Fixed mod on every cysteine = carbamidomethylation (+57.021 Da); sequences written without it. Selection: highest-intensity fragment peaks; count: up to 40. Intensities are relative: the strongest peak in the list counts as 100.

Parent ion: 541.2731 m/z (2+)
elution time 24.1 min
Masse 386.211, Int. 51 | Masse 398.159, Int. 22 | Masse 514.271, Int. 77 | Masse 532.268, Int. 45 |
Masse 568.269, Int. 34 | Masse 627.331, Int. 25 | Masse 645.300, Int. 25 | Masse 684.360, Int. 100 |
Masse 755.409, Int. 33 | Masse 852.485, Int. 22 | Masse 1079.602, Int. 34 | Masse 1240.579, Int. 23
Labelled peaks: 386.21 (y4) | 514.27 (y6) | 755.41 (y9) | 398.16 (b5) | 568.27 (b7) | 532.27 (prec-H2O(2+))
Interpretation: GDGPAGLGAPGGR
Certainty: 0.90
Molecular formula: C44H72N16O16
Calculated monoisotopic mass: 1080.5312 Da
Mass error: +0.4 ppm
Matched intensity: 53%
Cleavages seen: 4 of 12
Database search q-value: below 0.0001
Precursor neutral mass: 1080.532 Da
Order not shown by the fragments: G1-P4, G6-L7, G8-A9, P10-R13

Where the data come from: Biological source: Mus musculus. Digestion protease: trypsin. Instrument: TripleTOF 5600.